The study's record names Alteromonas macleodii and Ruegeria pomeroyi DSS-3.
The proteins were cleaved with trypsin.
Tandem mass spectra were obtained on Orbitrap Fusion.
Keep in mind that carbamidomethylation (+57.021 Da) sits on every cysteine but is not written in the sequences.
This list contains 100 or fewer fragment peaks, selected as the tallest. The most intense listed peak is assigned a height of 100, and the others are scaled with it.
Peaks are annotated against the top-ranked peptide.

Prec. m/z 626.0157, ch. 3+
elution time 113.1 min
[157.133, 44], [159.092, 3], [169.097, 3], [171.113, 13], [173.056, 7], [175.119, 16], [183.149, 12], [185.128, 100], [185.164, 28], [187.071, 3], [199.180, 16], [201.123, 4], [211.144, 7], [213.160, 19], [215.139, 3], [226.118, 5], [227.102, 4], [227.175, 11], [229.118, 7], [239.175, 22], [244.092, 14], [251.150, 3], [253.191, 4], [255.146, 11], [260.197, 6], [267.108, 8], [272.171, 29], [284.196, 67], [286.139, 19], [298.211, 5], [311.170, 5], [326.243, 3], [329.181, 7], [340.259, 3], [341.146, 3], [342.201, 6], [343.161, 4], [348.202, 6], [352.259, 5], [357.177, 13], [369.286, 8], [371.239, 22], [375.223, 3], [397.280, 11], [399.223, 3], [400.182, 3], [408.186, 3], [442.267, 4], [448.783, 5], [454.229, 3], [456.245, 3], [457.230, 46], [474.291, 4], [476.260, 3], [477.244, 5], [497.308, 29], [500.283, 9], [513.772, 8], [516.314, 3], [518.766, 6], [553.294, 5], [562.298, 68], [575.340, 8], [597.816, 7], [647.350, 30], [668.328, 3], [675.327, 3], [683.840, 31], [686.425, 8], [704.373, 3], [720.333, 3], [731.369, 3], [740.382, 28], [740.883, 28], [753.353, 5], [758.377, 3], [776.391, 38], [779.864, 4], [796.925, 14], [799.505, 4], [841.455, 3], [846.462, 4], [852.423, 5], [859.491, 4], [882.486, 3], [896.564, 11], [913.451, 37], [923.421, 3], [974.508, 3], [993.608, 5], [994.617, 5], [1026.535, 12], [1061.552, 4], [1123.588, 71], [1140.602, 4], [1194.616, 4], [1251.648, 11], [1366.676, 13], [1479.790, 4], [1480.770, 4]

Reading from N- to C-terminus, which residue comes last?
R, arginine.

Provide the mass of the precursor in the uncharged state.
Applying (m/z − 1.00728) × 3 yields 1875.025 Da.

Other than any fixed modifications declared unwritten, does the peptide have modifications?
No reportable modification.

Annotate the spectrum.
y1 +R = 175.119 | y2 +P = 272.171 | y3 +V = 371.239 | y4 +E = 500.283 | y5 +F = 647.350 | y6 +E = 776.391 | y7 +H = 913.451 | y7++ = 457.230 | y8 +L = 1026.535 | y8++ = 513.772 | y9 +P = 1123.588 | y9++ = 562.298 | y10 +A = 1194.616 | y10++ = 597.816 | y11 +G = 1251.648 | y12 +D = 1366.676 | y12++ = 683.840 | y13++ +L = 740.382 | y14++ +L = 796.925 | y15++ +V = 846.462 | b2 +IA = 185.128 | b3 +V = 284.196 | b4 +L = 397.280 | y2-NH3 = 255.146 | y6-H2O = 758.377 | y9-H2O++ = 553.294 | y12-NH3++ = 675.327 | a2 = 157.133 | a4 = 369.286 | internal-AP = 169.097 | internal-DG = 173.056 | internal-PL-CO = 183.149 | internal-VL-CO = 185.164 | internal-LL-CO = 199.180 | internal-LD-CO = 201.123 | internal-PL = 211.144 | internal-VL = 213.160 | internal-GAP = 226.118 | internal-LL = 227.175 | internal-LD = 229.118 | internal-DGA = 244.092 | internal-LH = 251.150 | internal-HE = 267.108 | internal-VLL = 326.243 | internal-DGAP = 341.146 | internal-LLD = 342.201 | internal-PLH = 348.202 | internal-LDGA = 357.177 | internal-LLDG = 399.223 | internal-PLHE = 477.244 | internal-PLHEFE = 753.353 | y13++ isotope = 740.883

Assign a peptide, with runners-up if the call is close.
IAVLLDGAPLHEFEVPR (0.99)
Probable second peptide in the scan: VADNITAMSDGNLTVDLK/3 at m/z 626.31, with b2 = 171.113 | y2 = 260.197 | b3 = 286.139 | y3 = 375.223 | b4 = 400.182 | y4 = 474.291 | y5 = 575.340 | y8 = 859.491 | y9 = 974.508 | y10 = 1061.552